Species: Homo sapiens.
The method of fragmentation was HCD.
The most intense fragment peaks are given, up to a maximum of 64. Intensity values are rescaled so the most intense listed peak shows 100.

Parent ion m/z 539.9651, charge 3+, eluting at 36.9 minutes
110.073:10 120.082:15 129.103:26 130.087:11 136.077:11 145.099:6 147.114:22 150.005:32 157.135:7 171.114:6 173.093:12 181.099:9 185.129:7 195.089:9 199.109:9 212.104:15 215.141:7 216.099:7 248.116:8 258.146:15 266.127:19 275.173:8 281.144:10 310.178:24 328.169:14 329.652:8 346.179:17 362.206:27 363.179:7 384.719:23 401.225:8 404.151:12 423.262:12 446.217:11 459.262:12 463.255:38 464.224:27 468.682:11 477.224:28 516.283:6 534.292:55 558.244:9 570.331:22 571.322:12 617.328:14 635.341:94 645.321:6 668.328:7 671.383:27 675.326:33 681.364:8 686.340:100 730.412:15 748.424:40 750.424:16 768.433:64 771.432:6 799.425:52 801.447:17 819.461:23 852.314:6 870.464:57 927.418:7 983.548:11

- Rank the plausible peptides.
  KLEAEDIALTATSQK (99%)

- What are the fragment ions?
  147.114 -> y1, 275.173 -> y2, 362.206 -> y3, 463.255 -> y4, 534.292 -> y5, 635.341 -> y6, 748.424 -> y7, 819.461 -> y8, 686.340 -> b6, 799.425 -> b7, 870.464 -> b8, 983.548 -> b9, 129.103 -> y1-H2O, 130.087 -> y1-NH3, 258.146 -> y2-NH3, 173.093 -> y3-NH3^2, 516.283 -> y5-H2O, 617.328 -> y6-H2O, 730.412 -> y7-H2O, 801.447 -> y8-H2O, 401.225 -> y8-H2O^2, 668.328 -> b6-H2O, 771.432 -> a7, 157.135 -> internal IA-CO, 185.129 -> internal IA, 215.141 -> internal LT, 216.099 -> internal SQ

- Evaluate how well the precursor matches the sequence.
  m/z (calc) = 539.9613; error = +7.0 ppm.

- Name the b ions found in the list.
  b6, b7, b8 and b9.